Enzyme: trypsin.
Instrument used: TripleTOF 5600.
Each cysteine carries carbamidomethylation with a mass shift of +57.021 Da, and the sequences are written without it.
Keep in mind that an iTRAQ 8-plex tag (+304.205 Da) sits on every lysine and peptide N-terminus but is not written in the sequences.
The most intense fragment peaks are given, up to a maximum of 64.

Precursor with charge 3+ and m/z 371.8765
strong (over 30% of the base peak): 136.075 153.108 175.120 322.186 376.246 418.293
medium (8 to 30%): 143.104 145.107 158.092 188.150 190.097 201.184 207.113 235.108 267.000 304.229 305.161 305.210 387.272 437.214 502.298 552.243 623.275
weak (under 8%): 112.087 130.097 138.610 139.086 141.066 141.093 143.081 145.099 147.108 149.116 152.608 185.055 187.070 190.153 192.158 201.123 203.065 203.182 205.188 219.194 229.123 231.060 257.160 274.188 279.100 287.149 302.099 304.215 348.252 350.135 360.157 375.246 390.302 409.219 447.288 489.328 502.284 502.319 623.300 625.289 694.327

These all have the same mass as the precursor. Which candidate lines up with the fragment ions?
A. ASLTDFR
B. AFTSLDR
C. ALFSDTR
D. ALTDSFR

D; ALTDSFR. The b and y ion matches total 4 for A, 2 for B, 4 for C and 6 for D.

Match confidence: 95%
Assignments:
y2	322.186
y1	175.120
b1	376.246
y1-NH3	158.092
y2-NH3	305.161
cleaved tag	305.210
y3	409.219
imm(R-NH3)	112.087
a1	348.252
b2	489.328
y5	625.289
int. DSF	350.135